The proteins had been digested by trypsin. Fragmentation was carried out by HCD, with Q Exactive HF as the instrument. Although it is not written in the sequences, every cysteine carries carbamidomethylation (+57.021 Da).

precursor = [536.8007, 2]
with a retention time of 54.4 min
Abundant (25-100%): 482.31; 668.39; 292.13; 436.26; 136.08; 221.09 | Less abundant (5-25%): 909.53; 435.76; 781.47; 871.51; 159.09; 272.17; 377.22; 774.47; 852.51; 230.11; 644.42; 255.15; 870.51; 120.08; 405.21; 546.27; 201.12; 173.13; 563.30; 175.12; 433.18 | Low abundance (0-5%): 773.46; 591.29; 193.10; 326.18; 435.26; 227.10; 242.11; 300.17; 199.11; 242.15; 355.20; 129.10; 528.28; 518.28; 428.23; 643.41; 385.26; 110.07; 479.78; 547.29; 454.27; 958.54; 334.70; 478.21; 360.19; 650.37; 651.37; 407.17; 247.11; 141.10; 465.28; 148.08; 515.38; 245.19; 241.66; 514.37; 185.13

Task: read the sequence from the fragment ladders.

The 2+ precursor ion, m/z 536.8007, has neutral mass 1071.587 Da.

The y-ion series, read from the C-terminus, with a start of 19.018 (water plus a proton):
y1 175.12: +156.10 = R
y2 272.17: +97.05 = P
y3 385.26: +113.09 = L/I
y4 482.31: +97.05 = P
y5 668.39: +186.08 = W
y6 781.47: +113.08 = L/I
y7 852.51: +71.04 = A
y8 909.53: +57.02 = G
Between the last y ion and the whole peptide (MH+): 163.06 = Y

b ladder, starting at 1.007 for a proton, read from the N-terminus:
b2 221.09: +220.08 = a gap that may be G + Y (this step gives no order)
b3 292.13: +71.04 = A
b4 405.21: +113.08 = L/I
b5 591.29: +186.08 = W

The peptide assignment is YGALWPLPR, for which the calculated mass is 1071.587 Da. Caveat: nothing in these steps tells L from I.

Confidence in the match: 99%
What each peak is:
136.08 → imm. Y
159.09 → imm. W
175.12 → y_1
185.13 → int AL
193.10 → a_2
221.09 → b_2
241.66 → y_4²⁺
242.15 → int GAL
255.15 → y_2-NH3
272.17 → y_2
292.13 → b_3
300.17 → int LW
326.18 → y_5-NH3²⁺
334.70 → y_5²⁺
377.22 → a_4
385.26 → y_3
405.21 → b_4
428.23 → int GALW
465.28 → y_4-NH3
482.31 → y_4
528.28 → p-NH3²⁺
563.30 → a_5
591.29 → b_5
651.37 → y_5-NH3
668.39 → y_5
781.47 → y_6
852.51 → y_7
909.53 → y_8